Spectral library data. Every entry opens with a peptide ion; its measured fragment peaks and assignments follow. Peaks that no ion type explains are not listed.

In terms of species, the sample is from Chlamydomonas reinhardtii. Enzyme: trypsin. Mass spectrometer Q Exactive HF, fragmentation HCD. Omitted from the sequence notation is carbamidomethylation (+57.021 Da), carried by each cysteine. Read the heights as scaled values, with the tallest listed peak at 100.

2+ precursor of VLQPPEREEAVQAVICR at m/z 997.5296
158.092	16	y1-NH3
175.119	100	y1
185.165	60	a2
200.104	12	internal QA
213.160	33	b2
228.136	10	internal VQ
299.171	20	internal AVQ
318.123	35	y2-NH3
341.220	27	b3
431.207	21	y3-NH3
448.232	14	y3
665.850	27	y11++
738.345	17	internal PPEREE
818.909	44	y14-NH3++
827.420	31	y14++
916.501	18	y8
989.024	18	prec-NH3++
1045.557	17	y9
1174.594	17	y10
1313.673	14	y11-NH3
1376.714	18	b12
1447.764	14	b13
1518.821	15	a14
1539.763	22	y13-NH3
1546.822	14	b14
1636.803	52	y14-NH3
Estimated confidence: 99%

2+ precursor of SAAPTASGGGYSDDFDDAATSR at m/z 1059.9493
159.076	43	b2
171.113	28	internal PT-CO
175.119	38	y1
181.098	65	internal PT-H2O
199.109	19	internal PT
262.152	17	y2
363.201	20	y3
505.275	100	y5
620.303	37	y6
882.396	19	y8
997.421	35	y9
1199.488	31	y11
1362.536	20	y12
1620.655	55	y16
Estimated confidence: 99%

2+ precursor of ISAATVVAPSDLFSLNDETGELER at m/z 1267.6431
175.119	26	y1
183.113	16	b2-H2O
199.145	6	internal VV
201.123	22	b2
226.119	14	internal AAT-H2O
229.118	5	internal DL
230.113	10	internal SAA
244.129	7	internal AAT
254.150	36	b3-H2O
272.160	15	b3
282.179	5	internal TVV-H2O
300.118	15	internal PSD
300.191	10	internal TVV
304.161	5	y2
315.202	5	a4
325.187	11	b4-H2O
331.161	13	internal SAAT
343.198	12	b4
355.199	5	internal VAPS
371.229	9	internal ATVV
417.246	16	y3
426.235	20	b5-H2O
444.246	5	b5
525.303	19	b6-H2O
543.316	8	b6
603.312	9	y5
704.358	17	y6
815.389	5	y7-H2O
833.400	43	y7
948.423	6	y8
1062.467	10	y9
1175.551	8	y10
1262.585	17	y11
1409.659	12	y12
1522.739	35	y13
1637.757	5	y14
1724.802	7	y15
1803.844	10	y16-H2O
1804.833	12	y16-NH3
1821.849	100	y16
1875.879	6	y17-NH3
1892.893	42	y17
1991.968	29	y18
2091.028	5	y19
Estimated confidence: 99%

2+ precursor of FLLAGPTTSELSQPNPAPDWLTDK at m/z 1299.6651
181.097	19	internal PT-H2O
184.109	6	internal PN-CO
185.092	8	internal PD-CO
185.128	5	internal LA
199.108	10	internal PT
199.181	8	internal LL-CO
212.103	30	internal PN
213.087	23	internal PD
216.098	7	internal SQ
217.082	7	internal SE
226.118	8	internal QP
227.175	6	internal LL
233.165	64	a2
238.119	12	internal GPT-H2O
242.149	11	internal LAG
256.129	6	internal GPT
261.160	75	b2
262.140	18	y2
272.174	11	internal WL-CO
300.173	7	internal WL
302.115	6	internal DW
309.156	14	internal PNP
312.156	9	internal SEL-H2O
327.167	7	internal AGPT
330.166	6	internal SEL
345.176	6	y3-H2O
363.191	42	y3
374.244	21	b3
380.194	14	internal PNPA
381.178	12	internal PAPD
399.165	58	internal PDW
476.271	22	y4
502.306	6	b5
512.251	20	internal PDWL
516.234	17	internal PTTSE
613.297	7	internal PDWLT
662.352	43	y5
680.341	15	internal PAPDWL
728.326	24	internal PDWLTD
856.418	16	y7-H2O
874.431	100	y7
945.475	7	y8
1042.523	70	y9
1253.625	44	y11
1364.658	11	y12-NH3
1468.717	8	y13
Estimated confidence: 99%

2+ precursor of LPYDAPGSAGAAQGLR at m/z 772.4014
112.087	4	R-NH3 immonium
127.087	5	internal PG-CO
136.076	33	Y immonium
155.082	8	internal PG
158.093	7	y1-NH3
159.076	5	internal SA
175.119	39	y1
183.149	32	a2
200.103	8	internal AQ
211.144	27	b2
233.128	39	internal PY-CO
242.114	9	internal PGS
251.104	4	internal YD-CO
261.123	18	internal PY
271.178	4	y2-NH3
279.097	11	internal YD
350.133	5	internal YDA
376.150	76	internal PYD
441.210	6	internal PGSAGA
447.187	14	internal PYDA
473.276	5	y4
489.233	15	b4
527.295	4	y5-NH3
532.277	7	a5
560.266	4	b5
672.379	10	y7
743.416	8	y8
830.444	8	y9
887.471	19	y10
967.498	5	y11-NH3
984.522	100	y11
1055.564	33	y12
1170.588	17	y13
1333.636	15	y14
Estimated confidence: 99%

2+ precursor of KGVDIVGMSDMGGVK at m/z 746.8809
104.053	17	M immonium
129.102	100	y1-H2O
130.087	45	y1-NH3
147.112	46	y1
169.098	19	b2-NH3
214.118	11	internal GGV
246.182	13	y2
267.181	15	b3-H2O
272.124	12	internal GVD
285.191	11	b3
360.224	27	y4
382.208	10	b4-H2O
383.193	11	b4-NH3
400.221	29	b4
491.265	19	y5
881.385	28	y9
980.454	13	y10
1002.493	15	b10
Estimated confidence: 99%